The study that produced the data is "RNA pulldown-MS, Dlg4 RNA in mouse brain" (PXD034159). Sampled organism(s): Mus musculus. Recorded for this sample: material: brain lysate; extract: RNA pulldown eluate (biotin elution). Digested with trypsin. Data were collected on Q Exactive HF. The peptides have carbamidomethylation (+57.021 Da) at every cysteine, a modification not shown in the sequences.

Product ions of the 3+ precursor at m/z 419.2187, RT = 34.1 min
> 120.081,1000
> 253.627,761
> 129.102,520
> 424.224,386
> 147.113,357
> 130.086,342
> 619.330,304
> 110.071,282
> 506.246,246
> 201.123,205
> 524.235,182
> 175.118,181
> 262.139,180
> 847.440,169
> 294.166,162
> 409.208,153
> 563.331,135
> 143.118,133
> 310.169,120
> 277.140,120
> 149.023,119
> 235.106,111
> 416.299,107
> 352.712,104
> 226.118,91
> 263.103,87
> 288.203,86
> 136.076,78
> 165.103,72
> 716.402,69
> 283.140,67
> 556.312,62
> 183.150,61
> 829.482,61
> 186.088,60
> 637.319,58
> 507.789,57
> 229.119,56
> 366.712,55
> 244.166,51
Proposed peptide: HRPDLIDFDK
Chance of being right: 99%
PTMs: none
Precursor error: -1.1 ppm
Cleavages seen: 7 of 9
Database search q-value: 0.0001
Peak identities: 110.071: immonium H, 120.081: immonium F, 129.102: y1-H2O, 130.086: y1-NH3, 147.113: y1, 201.123: int(DL-CO), 229.119: int(DL), 235.106: int(DF-CO), 253.627: b4^2, 262.139: y2, 263.103: int(DF), 277.140: b2-NH3, 294.166: b2, 310.169: b5^2, 366.712: b6^2, 409.208: y3, 424.224: b7^2, 506.246: b4, 524.235: y4, 619.330: b5, 637.319: y5, 847.440: b7